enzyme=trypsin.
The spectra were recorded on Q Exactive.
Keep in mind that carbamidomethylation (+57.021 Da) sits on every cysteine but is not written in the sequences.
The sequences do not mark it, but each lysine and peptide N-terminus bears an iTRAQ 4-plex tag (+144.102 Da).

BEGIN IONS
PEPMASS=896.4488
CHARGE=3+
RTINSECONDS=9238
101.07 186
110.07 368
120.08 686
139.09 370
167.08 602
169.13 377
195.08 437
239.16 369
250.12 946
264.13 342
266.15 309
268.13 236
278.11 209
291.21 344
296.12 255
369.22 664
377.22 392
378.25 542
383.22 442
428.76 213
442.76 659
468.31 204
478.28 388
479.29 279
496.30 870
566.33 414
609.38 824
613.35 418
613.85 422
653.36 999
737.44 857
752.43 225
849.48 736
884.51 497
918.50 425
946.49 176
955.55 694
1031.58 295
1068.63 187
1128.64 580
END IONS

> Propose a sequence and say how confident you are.
THLLQFALES(+79.97)PPIS(+79.97)PVSSTSK
Estimated confidence: confident

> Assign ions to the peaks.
[(101.07, "immonium Q"), (110.07, "immonium H"), (120.08, "immonium F"), (291.21, "y(1)"), (369.22, "b(5)^2"), (378.25, "y(2)"), (383.22, "b(2)"), (442.76, "b(6)^2"), (468.31, "a(3)"), (478.28, "b(7)^2"), (479.29, "y(3)"), (496.30, "b(3)"), (566.33, "y(4)"), (609.38, "b(4)"), (613.35, "y(11)-98^2"), (613.85, "y(11)-98^2 iso1"), (653.36, "y(5)"), (737.44, "b(5)"), (752.43, "y(6)"), (849.48, "y(7)"), (884.51, "b(6)"), (918.50, "y(8)-98"), (955.55, "b(7)"), (1031.58, "y(9)-98"), (1068.63, "b(8)"), (1128.64, "y(10)-98")]

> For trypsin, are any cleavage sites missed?
Count: 0.

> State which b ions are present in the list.
b2, b3, b4, b5, b6, b7 and b8.

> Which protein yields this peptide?
E3 ubiquitin-protein ligase RAD18 (Rad18, Q9QXK2), residues 90 to 110.